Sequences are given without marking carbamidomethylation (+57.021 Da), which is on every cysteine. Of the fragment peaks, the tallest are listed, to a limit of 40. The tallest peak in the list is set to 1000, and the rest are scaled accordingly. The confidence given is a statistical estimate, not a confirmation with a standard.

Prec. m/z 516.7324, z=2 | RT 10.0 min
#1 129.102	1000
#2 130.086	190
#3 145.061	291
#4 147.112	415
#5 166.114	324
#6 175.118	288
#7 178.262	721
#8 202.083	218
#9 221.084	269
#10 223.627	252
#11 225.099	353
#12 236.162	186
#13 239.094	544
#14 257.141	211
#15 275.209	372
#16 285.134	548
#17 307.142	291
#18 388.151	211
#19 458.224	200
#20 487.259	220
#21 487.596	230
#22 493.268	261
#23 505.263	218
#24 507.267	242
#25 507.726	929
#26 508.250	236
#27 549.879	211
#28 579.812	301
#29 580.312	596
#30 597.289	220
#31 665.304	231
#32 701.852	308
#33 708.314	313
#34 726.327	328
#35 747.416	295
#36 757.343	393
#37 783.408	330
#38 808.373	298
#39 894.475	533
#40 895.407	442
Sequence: HSMLQECK 99%
Modifications: only the fixed ones; Formula: C41H69N13O14S2; Explained intensity: 34%; Protein match: Synaptonemal complex central element protein 1 (Syce1, Q9D495); Residues: 129-136; Species: Mus musculus; Observed mass: 1031.450 Da
Peaks accounted for:
#1 129.102	1000 (y1-H2O+)
#2 130.086	190 (y1-NH3+)
#3 145.061	291 (?)
#4 147.112	415 (y1+)
#5 166.114	324 (?)
#6 175.118	288 (?)
#7 178.262	721 (?)
#8 202.083	218 (?)
#9 221.084	269 (?)
#10 223.627	252 (?)
#11 225.099	353 (b2+)
#12 236.162	186 (?)
#13 239.094	544 (?)
#14 257.141	211 (?)
#15 275.209	372 (?)
#16 285.134	548 (?)
#17 307.142	291 (y2+)
#18 388.151	211 (?)
#19 458.224	200 (?)
#20 487.259	220 (?)
#21 487.596	230 (?)
#22 493.268	261 (?)
#23 505.263	218 (?)
#24 507.267	242 (?)
#25 507.726	929 (p-H2O++)
#26 508.250	236 (?)
#27 549.879	211 (?)
#28 579.812	301 (?)
#29 580.312	596 (?)
#30 597.289	220 (b5+)
#31 665.304	231 (?)
#32 701.852	308 (?)
#33 708.314	313 (b6-H2O+)
#34 726.327	328 (b6+)
#35 747.416	295 (?)
#36 757.343	393 (?)
#37 783.408	330 (?)
#38 808.373	298 (y6+)
#39 894.475	533 (?)
#40 895.407	442 (y7+)

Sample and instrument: The sample material stems from Mus musculus. Conditions of this sample: material: testis; time: 4 weeks postnatal; extract: 80S ribosome (monosome) proteins. Digested with trypsin. Run on Orbitrap Fusion Lumos, fragmented with HCD.